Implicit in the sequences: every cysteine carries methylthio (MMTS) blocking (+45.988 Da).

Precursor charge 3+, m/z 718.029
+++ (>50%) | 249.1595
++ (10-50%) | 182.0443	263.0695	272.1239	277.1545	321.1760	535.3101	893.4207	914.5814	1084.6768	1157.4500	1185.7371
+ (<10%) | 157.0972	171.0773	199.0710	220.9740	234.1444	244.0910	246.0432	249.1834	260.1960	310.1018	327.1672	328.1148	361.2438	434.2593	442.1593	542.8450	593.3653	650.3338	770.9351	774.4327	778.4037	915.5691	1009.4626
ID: GVDM(ox)EGSQM(ox)TGINLRVATLK (fairly confident, 90%)
Modified residues: oxidation on M4 and oxidation on M9; Molecular formula: C88H154N26O32S2; Theoretical neutral mass: 2151.0664 Da; Matched intensity: 22%; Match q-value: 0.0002; Taxon: Homo sapiens; Order taken from the database: G1-V2, M4-G6, S7-M9, G11-I12, N13-A17, L19-K20
Annotation:
| m/z | ion |
|---|---|
| 914.5814 | y8+ |
| 272.1239 | b3+ |
| 1185.7371 | y11+ |
| 1084.6768 | y10+ |
| 542.8450 | y10++ |
| 260.1960 | y2+ |
| 157.0972 | b2+ |
| 774.4327 | y14++ |
| 593.3653 | y11++ |
| 361.2438 | y3+ |

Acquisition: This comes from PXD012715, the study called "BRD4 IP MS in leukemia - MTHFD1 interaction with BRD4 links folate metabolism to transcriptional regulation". This sample is of Homo sapiens origin. Recorded for this sample: material: nuclear extract of leukemia cells; treatment: anti-BRD4 pull-down; extract: BRD4 immunopurification, on-bead digest. The digestion used trypsin. Acquired on Q Exactive with HCD.